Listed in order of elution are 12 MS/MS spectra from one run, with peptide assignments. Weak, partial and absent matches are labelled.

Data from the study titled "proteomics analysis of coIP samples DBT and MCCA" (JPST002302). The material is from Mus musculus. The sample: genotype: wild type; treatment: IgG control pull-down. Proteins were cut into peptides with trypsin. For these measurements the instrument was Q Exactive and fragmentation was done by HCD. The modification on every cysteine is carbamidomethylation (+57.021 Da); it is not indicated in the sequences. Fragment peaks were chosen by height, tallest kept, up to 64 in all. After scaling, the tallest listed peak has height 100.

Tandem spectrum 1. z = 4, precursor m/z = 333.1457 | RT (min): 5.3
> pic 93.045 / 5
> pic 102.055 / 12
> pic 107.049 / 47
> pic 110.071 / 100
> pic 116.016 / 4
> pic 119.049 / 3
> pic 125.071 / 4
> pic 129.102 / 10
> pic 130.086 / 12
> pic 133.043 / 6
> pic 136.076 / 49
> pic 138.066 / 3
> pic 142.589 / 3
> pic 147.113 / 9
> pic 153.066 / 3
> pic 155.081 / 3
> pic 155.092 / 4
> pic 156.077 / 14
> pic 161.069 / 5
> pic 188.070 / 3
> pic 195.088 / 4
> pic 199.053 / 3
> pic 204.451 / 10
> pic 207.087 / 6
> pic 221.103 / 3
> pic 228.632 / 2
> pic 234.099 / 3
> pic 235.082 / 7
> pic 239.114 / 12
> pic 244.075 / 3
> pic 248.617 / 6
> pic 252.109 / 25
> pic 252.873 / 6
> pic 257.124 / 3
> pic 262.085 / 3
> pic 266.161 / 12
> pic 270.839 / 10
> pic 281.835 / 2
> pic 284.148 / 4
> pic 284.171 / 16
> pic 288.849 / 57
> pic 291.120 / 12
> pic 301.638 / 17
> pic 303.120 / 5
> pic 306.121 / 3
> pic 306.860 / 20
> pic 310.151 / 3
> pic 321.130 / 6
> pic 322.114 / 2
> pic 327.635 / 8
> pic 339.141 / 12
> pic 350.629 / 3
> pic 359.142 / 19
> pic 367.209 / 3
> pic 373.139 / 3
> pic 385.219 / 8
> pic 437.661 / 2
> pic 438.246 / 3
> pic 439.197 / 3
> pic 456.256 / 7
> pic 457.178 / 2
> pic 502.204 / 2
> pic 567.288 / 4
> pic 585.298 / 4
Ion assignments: no ion series assigned
Leading candidate: no confident match
Neutral mass: 1328.554 Da

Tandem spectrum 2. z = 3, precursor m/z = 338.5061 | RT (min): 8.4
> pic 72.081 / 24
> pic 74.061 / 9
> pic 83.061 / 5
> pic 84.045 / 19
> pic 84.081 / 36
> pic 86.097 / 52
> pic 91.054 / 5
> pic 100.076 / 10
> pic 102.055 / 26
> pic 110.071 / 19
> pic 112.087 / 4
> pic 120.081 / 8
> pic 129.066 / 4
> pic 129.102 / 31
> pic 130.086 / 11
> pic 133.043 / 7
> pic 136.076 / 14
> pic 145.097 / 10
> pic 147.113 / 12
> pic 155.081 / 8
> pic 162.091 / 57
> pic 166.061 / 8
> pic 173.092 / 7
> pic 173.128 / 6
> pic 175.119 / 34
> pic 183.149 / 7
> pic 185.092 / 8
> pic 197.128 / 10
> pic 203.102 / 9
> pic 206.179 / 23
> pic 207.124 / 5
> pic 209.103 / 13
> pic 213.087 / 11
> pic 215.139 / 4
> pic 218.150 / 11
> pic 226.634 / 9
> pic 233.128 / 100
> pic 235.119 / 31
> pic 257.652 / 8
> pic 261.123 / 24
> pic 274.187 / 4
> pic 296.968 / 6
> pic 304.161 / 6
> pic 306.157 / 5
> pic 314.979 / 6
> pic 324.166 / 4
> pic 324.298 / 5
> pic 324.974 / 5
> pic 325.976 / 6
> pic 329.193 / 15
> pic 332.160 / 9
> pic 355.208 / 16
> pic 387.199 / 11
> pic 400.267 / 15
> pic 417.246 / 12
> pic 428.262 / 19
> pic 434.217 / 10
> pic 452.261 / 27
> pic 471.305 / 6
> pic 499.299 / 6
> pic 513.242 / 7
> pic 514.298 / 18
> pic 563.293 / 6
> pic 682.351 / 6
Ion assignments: 233.13 [a2]; 84.08 [immonium K-NH3]; 129.10 [y1-H2O]; 452.26 [y4]; 102.06 [immonium E]; 261.12 [b2]; 84.05 [immonium E-H2O]; 110.07 [immonium H]; 355.21 [y3]; 136.08 [immonium Y]; 147.11 [y1]; 218.15 [y2]; 130.09 [y1-NH3]; 74.06 [y1++]; 332.16 [b3]; 226.63 [y4++]; 563.29 [y5-H2O]; 682.35 [y6]; 306.16 [y8+++]
Leading candidate: (+26)-AYATEPHAK, likely, 80%
Neutral mass: 1012.496 Da

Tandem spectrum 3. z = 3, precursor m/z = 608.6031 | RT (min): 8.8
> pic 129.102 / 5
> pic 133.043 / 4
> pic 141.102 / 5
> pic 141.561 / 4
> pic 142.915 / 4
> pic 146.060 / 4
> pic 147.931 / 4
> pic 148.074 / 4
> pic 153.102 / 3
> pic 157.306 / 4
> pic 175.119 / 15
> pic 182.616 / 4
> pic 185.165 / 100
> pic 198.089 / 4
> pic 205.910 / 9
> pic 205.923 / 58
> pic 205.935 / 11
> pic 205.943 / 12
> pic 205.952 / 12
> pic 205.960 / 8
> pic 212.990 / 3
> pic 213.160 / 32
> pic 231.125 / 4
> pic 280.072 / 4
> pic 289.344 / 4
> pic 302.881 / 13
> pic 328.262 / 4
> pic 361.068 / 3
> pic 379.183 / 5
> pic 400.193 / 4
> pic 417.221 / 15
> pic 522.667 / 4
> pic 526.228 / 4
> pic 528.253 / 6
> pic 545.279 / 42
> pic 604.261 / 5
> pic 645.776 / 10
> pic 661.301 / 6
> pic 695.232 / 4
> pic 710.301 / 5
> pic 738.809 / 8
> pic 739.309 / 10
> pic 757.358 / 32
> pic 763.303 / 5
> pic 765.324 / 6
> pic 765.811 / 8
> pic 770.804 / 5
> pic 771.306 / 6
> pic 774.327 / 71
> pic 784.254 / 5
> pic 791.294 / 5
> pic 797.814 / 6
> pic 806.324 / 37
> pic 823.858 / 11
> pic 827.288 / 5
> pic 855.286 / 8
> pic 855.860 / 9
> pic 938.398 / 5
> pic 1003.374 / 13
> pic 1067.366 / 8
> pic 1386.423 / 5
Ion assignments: 185.17 [a2]; 774.33 [y15-CH4SO++]; 545.28 [y5]; 806.32 [y15++]; 757.36 [y7]; 213.16 [b2]; 417.22 [y4]; 175.12 [y1]; 823.86 [y16-CH4SO++]; 739.31 [y14-CH4SO++ isotope]; 855.86 [y16++]; 738.81 [y14-CH4SO++]; 797.81 [y15-NH3++]; 771.31 [y14++ isotope]; 528.25 [y5-NH3]; 379.18 [y7++]; 770.80 [y14++]; 604.26 [y11++]; 400.19 [y4-NH3]
Leading candidate: LVAGEM(ox)GQNEPDQGGQR + a sodium ion in place of a proton (+21.982 Da) (site open), probable, 90%
Neutral mass: 1822.787 Da

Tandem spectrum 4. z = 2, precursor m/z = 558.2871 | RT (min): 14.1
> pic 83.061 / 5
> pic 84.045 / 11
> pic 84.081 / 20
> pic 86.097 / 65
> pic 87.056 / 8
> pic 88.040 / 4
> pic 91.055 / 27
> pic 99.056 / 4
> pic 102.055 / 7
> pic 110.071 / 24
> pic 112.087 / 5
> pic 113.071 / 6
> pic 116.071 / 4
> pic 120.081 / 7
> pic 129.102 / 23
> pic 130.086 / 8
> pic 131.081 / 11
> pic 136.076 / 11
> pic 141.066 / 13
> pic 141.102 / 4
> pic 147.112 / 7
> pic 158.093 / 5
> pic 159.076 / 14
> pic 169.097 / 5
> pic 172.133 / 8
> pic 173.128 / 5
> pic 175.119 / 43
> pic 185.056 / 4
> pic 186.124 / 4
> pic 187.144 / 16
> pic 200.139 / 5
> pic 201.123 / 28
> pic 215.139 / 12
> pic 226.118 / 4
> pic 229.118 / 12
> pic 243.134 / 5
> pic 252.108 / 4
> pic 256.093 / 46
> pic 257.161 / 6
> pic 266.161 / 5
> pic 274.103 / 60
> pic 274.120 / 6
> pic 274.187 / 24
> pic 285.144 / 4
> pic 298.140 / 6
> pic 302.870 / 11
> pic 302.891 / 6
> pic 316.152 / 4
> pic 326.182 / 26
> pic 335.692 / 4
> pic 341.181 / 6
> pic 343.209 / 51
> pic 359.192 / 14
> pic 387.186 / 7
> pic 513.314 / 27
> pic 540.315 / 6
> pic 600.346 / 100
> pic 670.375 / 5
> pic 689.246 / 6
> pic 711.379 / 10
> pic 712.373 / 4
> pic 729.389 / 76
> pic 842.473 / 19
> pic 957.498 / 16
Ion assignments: 600.35 [y6]; 729.39 [y7]; 86.10 [immonium L/I]; 274.10 [b3]; 343.21 [y3]; 256.09 [b3-H2O]; 175.12 [y1]; 201.12 [N(deam)L-CO internal]; 513.31 [y5]; 326.18 [y3-NH3]; 842.47 [y8]; 957.50 [y9]; 359.19 [a4]; 159.08 [b2]; 141.07 [b2-H2O]; 215.14 [LE-CO internal]; 229.12 [N(deam)L internal]; 84.05 [immonium E-H2O]; 131.08 [a2]; 711.38 [y7-H2O]; 102.06 [immonium E]; 387.19 [b4]; 257.16 [y5++]; 298.14 [SN(deam)L-H2O internal]; 112.09 [immonium R-NH3]; 158.09 [y1-NH3]; 243.13 [LE internal]; 169.10 [PA internal]; 316.15 [SN(deam)L internal]; 141.10 [PA-CO internal]
Leading candidate: ASN(deam)LESGIPAR, confident, 99%
Calculated monoisotopic mass: 1114.5619 Da
Bond coverage: 7 of 10
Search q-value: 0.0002
Neutral mass: 1114.560 Da

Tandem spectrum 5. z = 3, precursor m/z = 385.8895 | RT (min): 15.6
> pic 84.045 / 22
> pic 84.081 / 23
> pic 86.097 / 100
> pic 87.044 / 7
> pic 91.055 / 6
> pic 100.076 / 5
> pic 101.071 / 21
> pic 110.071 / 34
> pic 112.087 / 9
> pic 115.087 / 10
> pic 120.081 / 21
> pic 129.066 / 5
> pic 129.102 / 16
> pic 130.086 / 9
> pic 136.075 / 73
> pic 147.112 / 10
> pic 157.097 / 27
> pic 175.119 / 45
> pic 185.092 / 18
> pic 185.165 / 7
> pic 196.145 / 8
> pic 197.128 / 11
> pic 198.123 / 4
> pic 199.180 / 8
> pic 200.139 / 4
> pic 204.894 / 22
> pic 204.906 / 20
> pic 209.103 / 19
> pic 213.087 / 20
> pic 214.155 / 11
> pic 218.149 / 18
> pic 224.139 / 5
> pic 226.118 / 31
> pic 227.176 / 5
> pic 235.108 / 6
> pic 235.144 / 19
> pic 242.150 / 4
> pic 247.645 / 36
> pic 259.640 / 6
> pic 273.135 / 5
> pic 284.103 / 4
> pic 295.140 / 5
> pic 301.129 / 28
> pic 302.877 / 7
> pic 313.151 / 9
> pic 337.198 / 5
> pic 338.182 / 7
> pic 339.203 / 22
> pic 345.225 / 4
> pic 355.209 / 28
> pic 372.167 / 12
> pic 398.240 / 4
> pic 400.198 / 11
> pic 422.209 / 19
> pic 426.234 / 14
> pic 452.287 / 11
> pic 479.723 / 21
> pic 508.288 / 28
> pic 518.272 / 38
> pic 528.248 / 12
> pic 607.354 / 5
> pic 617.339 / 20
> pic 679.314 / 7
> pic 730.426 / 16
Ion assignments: 86.10 [immonium L/I]; 136.08 [immonium Y]; 518.27 [y4]; 110.07 [immonium H]; 226.12 [PQ internal]; 355.21 [y3]; 301.13 [YH internal]; 157.10 [a2]; 84.08 [immonium K-NH3]; 84.05 [immonium Q-NH3]; 339.20 [PQL internal]; 101.07 [immonium Q]; 617.34 [y5]; 209.10 [HA internal]; 185.09 [b2]; 218.15 [y2]; 730.43 [y6]; 129.10 [y1-H2O]; 426.23 [b4]; 372.17 [YHA internal]; 214.16 [QL-CO internal]; 400.20 [VYH internal]; 452.29 [PQLL internal]; 147.11 [y1]; 313.15 [b3]; 130.09 [y1-NH3]; 199.18 [LL-CO internal]; 338.18 [y3-NH3]; 259.64 [y4++]; 295.14 [b3-H2O]; 273.14 [YH-CO internal]; 227.18 [LL internal]; 337.20 [y3-H2O]; 242.15 [QL internal]; 200.14 [y2-H2O]; 398.24 [a4]; 198.12 [PQ-CO internal]
Leading candidate: SPQLLVYHAK, likely, 75%
Neutral mass: 1154.647 Da

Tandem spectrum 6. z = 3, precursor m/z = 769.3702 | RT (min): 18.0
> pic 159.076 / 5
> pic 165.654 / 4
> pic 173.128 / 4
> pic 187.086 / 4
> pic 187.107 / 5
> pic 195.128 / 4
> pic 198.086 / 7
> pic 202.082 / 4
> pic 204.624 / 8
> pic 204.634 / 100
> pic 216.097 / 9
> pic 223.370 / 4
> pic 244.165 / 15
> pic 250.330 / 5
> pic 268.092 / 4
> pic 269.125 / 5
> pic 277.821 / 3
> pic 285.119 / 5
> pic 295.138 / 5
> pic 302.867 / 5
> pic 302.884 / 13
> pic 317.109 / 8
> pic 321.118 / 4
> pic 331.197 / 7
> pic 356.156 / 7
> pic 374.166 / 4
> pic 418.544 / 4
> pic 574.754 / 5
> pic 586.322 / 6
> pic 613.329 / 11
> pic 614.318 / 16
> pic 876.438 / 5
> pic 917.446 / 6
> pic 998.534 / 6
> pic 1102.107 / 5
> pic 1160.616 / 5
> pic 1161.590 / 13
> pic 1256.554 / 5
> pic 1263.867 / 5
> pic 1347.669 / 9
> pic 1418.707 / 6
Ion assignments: 614.32 [y6]; 244.17 [y2]; 1161.59 [y10]; 1347.67 [y11]; 317.11 [SND internal]; 356.16 [b4-H2O]; 331.20 [y3]; 917.45 [y16++]; 1418.71 [y12]; 998.53 [y9]; 269.13 [b3-H2O]; 159.08 [b2]; 374.17 [b4]
Leading candidate: ASQSVSNDVAWYQQKPGQ(deam)SPK, possible, 40%; or ASQSVSNDVAWYQ(deam)QKPGQSPK, unlikely, 30%; or ASQSVSNDVAWYQQ(deam)KPGQSPK, unlikely, 25%
The fragments leave the site open.
Neutral mass: 2305.089 Da

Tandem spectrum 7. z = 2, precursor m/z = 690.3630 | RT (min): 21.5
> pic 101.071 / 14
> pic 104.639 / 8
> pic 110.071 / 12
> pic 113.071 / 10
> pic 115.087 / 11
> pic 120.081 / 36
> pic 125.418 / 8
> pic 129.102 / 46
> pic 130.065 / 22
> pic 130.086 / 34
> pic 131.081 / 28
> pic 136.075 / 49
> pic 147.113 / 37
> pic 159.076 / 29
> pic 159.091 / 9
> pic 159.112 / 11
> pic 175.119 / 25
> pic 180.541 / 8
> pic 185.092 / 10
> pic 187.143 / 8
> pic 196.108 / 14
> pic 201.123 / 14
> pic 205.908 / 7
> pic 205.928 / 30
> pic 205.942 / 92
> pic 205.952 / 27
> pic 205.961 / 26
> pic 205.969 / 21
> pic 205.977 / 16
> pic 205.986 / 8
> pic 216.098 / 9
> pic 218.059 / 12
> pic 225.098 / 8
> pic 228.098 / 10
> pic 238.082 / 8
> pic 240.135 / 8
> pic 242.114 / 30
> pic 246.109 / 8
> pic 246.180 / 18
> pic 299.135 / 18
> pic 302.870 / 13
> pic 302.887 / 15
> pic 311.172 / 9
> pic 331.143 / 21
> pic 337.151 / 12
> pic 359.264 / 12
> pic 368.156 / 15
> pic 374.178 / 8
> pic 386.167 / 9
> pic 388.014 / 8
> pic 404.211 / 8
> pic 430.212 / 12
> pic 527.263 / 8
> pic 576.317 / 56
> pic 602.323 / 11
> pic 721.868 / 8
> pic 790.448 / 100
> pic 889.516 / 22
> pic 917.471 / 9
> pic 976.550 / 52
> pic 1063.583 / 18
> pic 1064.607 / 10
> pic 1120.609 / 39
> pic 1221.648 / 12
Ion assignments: 790.45 [y7]; 576.32 [y5]; 976.55 [y9]; 129.10 [y1-H2O]; 1120.61 [y11]; 147.11 [y1]; 130.09 [y1-NH3]; 242.11 [b3-H2O]; 159.08 [b2]; 131.08 [a2]; 889.52 [y8]; 331.14 [LGC internal]; 1063.58 [y10]; 299.14 [b4-H2O]; 246.18 [y2]; 201.12 [VT internal]; 430.21 [GCLV internal]; 1221.65 [y12]; 359.26 [y3]; 218.06 [GC internal]; 602.32 [y12-H2O++]; 228.10 [TGS-H2O internal]; 386.17 [b5-H2O]; 246.11 [TGS internal]
Leading candidate: GTTGSSVTLGCLVK, confident, 99%
Calculated monoisotopic mass: 1378.7126 Da
Bond coverage: 10 of 13
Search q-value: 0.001
Neutral mass: 1378.711 Da

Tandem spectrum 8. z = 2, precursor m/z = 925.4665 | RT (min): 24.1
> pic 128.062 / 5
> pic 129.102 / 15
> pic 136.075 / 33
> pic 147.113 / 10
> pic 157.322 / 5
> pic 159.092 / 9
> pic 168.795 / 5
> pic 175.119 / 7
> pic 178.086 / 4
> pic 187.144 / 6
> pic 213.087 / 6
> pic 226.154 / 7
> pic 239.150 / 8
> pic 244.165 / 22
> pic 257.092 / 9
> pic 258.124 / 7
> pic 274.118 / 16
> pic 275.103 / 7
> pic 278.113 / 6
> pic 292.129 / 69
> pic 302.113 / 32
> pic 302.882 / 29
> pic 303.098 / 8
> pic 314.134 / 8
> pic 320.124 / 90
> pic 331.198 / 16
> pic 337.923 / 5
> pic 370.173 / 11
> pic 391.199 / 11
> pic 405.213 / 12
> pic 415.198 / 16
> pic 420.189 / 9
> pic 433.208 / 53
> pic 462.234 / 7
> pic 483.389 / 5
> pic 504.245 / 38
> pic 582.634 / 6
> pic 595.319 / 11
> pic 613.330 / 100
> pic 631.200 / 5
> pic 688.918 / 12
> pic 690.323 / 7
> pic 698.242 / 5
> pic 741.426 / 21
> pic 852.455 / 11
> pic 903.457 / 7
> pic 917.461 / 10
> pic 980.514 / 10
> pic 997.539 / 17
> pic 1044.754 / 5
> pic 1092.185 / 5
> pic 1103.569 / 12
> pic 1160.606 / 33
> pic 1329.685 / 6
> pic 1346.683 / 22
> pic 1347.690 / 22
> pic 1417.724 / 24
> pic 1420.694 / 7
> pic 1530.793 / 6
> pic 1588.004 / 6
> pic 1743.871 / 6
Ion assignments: 613.33 [y6]; 320.12 [b2]; 292.13 [a2]; 433.21 [b3]; 504.25 [b4]; 136.08 [immonium Y]; 1160.61 [y10]; 302.11 [b2-H2O]; 1417.72 [y12]; 1347.69 [y11 isotope]; 244.17 [y2]; 1346.68 [y11]; 741.43 [y7]; 997.54 [y9]; 415.20 [b3-H2O]; 331.20 [y3]; 129.10 [y1-H2O]; 405.21 [a3]; 370.17 [PGQS internal]; 595.32 [y6-H2O]; 852.46 [y8-NH3]; 147.11 [y1]; 980.51 [y9-NH3]; 159.09 [immonium W]; 420.19 [YQQ internal]; 303.10 [b2-NH3]; 226.15 [y2-H2O]; 258.12 [AW internal]; 690.32 [b5]; 1530.79 [y13]
Leading candidate: (ac)-NYLAWYQQKPGQSPK, likely, 80%
Neutral mass: 1848.918 Da

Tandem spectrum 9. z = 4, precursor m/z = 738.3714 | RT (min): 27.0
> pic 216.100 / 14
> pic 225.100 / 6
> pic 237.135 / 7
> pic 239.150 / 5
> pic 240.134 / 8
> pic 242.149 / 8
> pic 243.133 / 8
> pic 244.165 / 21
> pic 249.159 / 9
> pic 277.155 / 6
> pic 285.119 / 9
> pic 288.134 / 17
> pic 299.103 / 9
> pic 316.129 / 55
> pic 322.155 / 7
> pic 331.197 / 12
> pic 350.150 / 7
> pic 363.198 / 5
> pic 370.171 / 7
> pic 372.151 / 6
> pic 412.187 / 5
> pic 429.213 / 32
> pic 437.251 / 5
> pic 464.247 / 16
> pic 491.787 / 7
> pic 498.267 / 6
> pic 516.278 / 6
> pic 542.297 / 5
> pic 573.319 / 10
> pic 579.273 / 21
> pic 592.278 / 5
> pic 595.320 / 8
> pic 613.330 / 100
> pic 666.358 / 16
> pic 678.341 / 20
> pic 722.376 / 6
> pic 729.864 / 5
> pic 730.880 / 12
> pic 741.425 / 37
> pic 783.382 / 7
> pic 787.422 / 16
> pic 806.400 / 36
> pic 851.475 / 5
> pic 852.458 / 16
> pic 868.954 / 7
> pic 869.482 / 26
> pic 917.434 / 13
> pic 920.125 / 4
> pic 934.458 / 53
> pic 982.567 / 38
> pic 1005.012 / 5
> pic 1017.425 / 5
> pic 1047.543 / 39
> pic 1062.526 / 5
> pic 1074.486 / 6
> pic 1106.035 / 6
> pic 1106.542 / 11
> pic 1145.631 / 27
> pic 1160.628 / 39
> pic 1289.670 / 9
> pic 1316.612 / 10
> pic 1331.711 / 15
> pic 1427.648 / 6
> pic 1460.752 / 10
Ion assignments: 613.33 [y6]; 316.13 [EW internal]; 982.57 [y9]; 741.43 [y7]; 429.21 [LEW internal]; 1145.63 [y10]; 869.48 [y8]; 244.17 [y2]; 288.13 [EW-CO internal]; 666.36 [y11++]; 852.46 [y8-NH3]; 787.42 [y13++]; 1331.71 [y11]; 331.20 [y3]; 730.88 [y12++]; 573.32 [y10++]; 1460.75 [y12]; 285.12 [b3-H2O]; 249.16 [YL-CO internal]; 242.15 [LQ internal]; 595.32 [y6-H2O]; 243.13 [LE internal]; 370.17 [PGQS internal]; 350.15 [WY internal]; 491.79 [y9++]; 322.16 [WY-CO internal]; 237.14 [VH internal]; 868.95 [y14++]; 498.27 [y5-H2O]; 372.15 [b4-H2O]; 225.10 [HS internal]; 277.16 [YL internal]; 516.28 [y5]; 1005.01 [y17++]; 851.48 [y8-H2O]; 437.25 [SIVH internal]; 592.28 [YLEW internal]
Leading candidate: SSQSIVHSNGNTYLEWYLQKPGQSPK selected as M+2, probable, 90%
Calculated monoisotopic mass: 2947.4464 Da
Bond coverage: 13 of 25
Neutral mass: 2949.456 Da (M+2 peak)

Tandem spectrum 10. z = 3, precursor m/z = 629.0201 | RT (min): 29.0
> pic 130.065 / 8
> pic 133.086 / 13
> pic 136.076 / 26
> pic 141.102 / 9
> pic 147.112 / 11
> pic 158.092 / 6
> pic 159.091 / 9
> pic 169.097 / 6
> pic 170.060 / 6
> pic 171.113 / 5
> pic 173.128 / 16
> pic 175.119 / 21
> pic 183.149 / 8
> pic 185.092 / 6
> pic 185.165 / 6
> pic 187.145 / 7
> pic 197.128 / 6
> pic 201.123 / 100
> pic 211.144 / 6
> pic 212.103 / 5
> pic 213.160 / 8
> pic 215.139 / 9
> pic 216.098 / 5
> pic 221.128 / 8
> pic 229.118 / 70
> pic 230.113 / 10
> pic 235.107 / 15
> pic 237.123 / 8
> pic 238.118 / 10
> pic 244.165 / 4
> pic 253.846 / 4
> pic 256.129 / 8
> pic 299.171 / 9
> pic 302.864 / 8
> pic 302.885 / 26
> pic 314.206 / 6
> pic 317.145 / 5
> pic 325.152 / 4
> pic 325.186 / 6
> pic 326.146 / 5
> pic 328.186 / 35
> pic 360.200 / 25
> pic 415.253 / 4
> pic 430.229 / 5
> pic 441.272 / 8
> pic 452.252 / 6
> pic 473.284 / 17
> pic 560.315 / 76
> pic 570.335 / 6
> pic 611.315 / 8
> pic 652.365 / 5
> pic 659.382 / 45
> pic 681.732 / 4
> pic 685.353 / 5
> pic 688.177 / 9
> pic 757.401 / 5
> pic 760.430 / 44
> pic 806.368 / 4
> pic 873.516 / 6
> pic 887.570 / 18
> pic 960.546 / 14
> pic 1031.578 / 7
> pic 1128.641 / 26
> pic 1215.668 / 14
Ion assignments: 201.12 [a2]; 560.32 [y5]; 229.12 [b2]; 659.38 [y6]; 760.43 [y7]; 328.19 [b3]; 1128.64 [y11]; 360.20 [y3]; 175.12 [y1]; 473.28 [y4]; 1215.67 [y12]; 960.55 [y9]; 238.12 [SPA-H2O internal]; 230.11 [TQ internal]; 215.14 [LT internal]; 299.17 [LGQ internal]; 141.10 [PA-CO internal]; 441.27 [b4]; 256.13 [SPA internal]; 213.16 [IV internal]; 187.15 [LT-CO internal]; 1031.58 [y10]; 873.52 [y8]; 158.09 [y1-NH3]; 197.13 [LT-H2O internal]; 169.10 [PA internal]; 185.17 [IV-CO internal]; 185.09 [SP internal]; 314.21 [VLT internal]; 757.40 [b7]; 430.23 [LTQS internal]; 317.15 [TQS internal]; 212.10 [TQ-H2O internal]; 652.37 [b6-H2O]; 171.11 [LG internal]; 216.10 [QS internal]
Leading candidate: DIVLTQSPASLTVSLGQR, likely, 75%
Neutral mass: 1884.038 Da

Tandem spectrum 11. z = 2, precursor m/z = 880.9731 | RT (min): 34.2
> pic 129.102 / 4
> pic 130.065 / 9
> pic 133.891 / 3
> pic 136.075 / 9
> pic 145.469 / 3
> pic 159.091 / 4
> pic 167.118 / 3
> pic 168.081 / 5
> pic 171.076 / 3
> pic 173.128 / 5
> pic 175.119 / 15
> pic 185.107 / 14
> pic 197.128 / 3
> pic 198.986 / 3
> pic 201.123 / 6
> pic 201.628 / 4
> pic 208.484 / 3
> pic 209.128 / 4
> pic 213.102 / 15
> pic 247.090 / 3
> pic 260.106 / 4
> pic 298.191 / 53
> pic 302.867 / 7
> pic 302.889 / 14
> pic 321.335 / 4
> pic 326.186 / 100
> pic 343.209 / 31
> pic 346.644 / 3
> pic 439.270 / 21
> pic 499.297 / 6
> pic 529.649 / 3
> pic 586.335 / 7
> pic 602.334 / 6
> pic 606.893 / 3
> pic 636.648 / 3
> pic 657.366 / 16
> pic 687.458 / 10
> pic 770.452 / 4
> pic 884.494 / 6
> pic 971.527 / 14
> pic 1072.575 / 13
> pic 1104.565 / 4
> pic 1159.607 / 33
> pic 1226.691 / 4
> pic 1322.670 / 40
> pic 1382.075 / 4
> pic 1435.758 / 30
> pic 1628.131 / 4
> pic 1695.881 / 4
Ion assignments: 326.19 [b2]; 298.19 [a2]; 1322.67 [y13]; 1159.61 [y12]; 343.21 [y3]; 1435.76 [y14]; 439.27 [b3]; 657.37 [y7]; 175.12 [y1]; 971.53 [y10]; 1072.58 [y11]; 136.08 [immonium Y]; 586.34 [y6]; 602.33 [b4]; 884.49 [y9]; 499.30 [y5]; 770.45 [y8]; 1104.57 [b9]; 159.09 [immonium W]; 197.13 [VP internal]
Leading candidate: (+26)-LWIYSTSNLASGVPAR, likely, 80%
Neutral mass: 1759.932 Da

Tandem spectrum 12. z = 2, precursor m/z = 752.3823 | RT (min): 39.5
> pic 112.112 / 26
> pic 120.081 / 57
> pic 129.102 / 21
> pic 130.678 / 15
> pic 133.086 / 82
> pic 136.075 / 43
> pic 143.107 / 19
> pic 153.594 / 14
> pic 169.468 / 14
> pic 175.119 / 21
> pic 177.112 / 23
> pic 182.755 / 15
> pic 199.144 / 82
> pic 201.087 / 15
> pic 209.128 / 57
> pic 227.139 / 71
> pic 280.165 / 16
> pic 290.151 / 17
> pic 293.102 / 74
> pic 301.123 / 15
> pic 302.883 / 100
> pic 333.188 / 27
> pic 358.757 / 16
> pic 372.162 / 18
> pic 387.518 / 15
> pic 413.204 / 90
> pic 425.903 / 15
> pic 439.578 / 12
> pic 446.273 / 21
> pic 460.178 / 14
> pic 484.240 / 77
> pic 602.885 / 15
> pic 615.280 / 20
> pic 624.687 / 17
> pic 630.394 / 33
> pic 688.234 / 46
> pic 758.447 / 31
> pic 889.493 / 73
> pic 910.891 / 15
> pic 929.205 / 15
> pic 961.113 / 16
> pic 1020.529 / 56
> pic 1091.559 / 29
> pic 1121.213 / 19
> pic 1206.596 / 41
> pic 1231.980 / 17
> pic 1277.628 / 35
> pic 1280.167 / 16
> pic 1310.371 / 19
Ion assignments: 413.20 [b4]; 199.14 [a2]; 484.24 [b5]; 889.49 [y8]; 227.14 [b2]; 209.13 [b2-H2O]; 1020.53 [y9]; 1206.60 [y11]; 1277.63 [y12]; 630.39 [y6]; 758.45 [y7]; 1091.56 [y10]; 333.19 [y3]; 112.11 [a1]; 175.12 [y1]; 446.27 [y4]; 615.28 [b6]; 280.17 [b3-H2O]
Leading candidate: (+26)-ISADAMMQALLGTR, probable, 90%
Calculated monoisotopic mass: 1502.7585 Da
Bond coverage: 10 of 13
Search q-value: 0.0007
Neutral mass: 1502.750 Da